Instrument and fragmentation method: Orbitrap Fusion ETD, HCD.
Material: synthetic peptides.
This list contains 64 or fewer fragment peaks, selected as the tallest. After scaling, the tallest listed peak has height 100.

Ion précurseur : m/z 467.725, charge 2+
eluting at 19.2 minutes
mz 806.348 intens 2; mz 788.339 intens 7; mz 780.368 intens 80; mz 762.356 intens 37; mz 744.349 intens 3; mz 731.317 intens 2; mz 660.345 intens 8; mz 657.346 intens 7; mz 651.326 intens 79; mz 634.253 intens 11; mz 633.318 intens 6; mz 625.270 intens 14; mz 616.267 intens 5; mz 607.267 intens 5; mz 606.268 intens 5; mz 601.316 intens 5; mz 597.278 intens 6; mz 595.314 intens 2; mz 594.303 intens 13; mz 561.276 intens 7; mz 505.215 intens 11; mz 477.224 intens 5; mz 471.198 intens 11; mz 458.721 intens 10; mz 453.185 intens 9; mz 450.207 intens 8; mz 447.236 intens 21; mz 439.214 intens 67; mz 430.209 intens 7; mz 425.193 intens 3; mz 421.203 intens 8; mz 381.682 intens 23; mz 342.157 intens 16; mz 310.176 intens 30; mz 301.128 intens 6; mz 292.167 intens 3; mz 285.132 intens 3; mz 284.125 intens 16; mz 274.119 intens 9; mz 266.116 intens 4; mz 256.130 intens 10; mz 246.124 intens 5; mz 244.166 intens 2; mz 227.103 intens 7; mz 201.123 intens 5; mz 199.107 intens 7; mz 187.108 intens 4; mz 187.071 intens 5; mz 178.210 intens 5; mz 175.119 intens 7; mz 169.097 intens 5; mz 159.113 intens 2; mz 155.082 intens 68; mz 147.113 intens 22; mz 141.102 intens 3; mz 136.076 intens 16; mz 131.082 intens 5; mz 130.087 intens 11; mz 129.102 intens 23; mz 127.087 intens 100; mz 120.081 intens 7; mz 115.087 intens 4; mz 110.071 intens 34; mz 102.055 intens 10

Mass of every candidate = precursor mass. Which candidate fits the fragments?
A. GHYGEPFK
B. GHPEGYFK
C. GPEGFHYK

C
Tally of matched b and y ions: 3 for A, 3 for B and 11 for C.

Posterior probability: 99%
Ions assigned: y1 147.113 | y2 310.176 | y3 447.236 | y4 594.303 | y5 651.326 | y6 780.368 | y7++ 439.214 | b2 155.082 | b3 284.125 | b6 625.270 | b7 788.339 | y1-H2O 129.102 | y1-NH3 130.087 | y2-H2O 292.167 | y3-NH3 430.209 | y6-H2O 762.356 | y6-H2O++ 381.682 | b3-H2O 266.116 | b6-H2O 607.267 | a2 127.087 | a3 256.130 | a6 597.278 | p-H2O++ 458.721 | internal EG 187.071 | internal PE-CO 199.107 | internal PE 227.103 | internal FH 285.132 | internal HY 301.128 | internal GFH 342.157 | internal EGFH 471.198 | internal GFHY 505.215 | internal PEGFHY 731.317 | E immonium 102.055 | H immonium 110.071 | F immonium 120.081 | Y immonium 136.076 | y4 13C 595.314